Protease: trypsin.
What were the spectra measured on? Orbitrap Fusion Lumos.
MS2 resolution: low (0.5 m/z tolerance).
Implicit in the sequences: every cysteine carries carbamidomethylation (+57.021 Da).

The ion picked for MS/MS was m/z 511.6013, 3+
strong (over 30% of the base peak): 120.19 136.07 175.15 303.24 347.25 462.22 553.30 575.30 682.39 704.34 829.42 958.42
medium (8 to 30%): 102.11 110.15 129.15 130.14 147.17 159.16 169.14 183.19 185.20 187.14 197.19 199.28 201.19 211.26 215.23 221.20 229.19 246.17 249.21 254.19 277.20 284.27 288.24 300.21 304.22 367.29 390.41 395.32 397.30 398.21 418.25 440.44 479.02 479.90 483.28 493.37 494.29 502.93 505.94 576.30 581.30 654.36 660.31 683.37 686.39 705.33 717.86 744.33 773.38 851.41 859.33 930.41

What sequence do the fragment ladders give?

Neutral mass 1531.782 Da (precursor m/z 511.6013, 3+).

y-ion series, C-terminus onward, starting at 19.018 (water plus a proton):
y1 175.15: +156.13 = R
y2 246.17: +71.02 = A
y3 347.25: +101.08 = T
y4 462.22: +114.97 = D
y5 575.30: +113.08 = L/I
y6 704.34: +129.04 = E
y7 851.41: +147.07 = F
Step from the last y ion to MH+: 681.38 = a gap, not read here

b ions in order from the N-terminus, measured from a proton (1.007):
b2 254.19: +253.18 = a gap (could be P + R, in either order)
b3 367.29: +113.10 = L/I
b4 553.30: +186.01 = W
b5 682.39: +129.09 = E
b6 829.42: +147.03 = F
b7 958.42: +129.00 = E

The steps fix [253.18]LWEFELDTAR, where a mass stands for residues that they leave open. L stands for leucine or isoleucine, which have the same mass.

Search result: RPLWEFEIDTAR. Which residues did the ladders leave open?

253.18: RP, 253.154 by calculation
Total: 1531.778 Da calculated, 1531.782 Da from the precursor.

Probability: 99%
Fragment ions:
120.19  imm F
129.15  a1
159.16  imm W
175.15  y1
246.17  y2
254.19  b2
277.20  b4^2+
288.24  y5^2+
347.25  y3
367.29  b3
462.22  y4
479.90  b7^2+
553.30  b4
575.30  y5
576.30  y5 M+1
654.36  a5
682.39  b5
683.37  b5 M+1
704.34  y6
705.33  y6 M+1
829.42  b6
851.41  y7
958.42  b7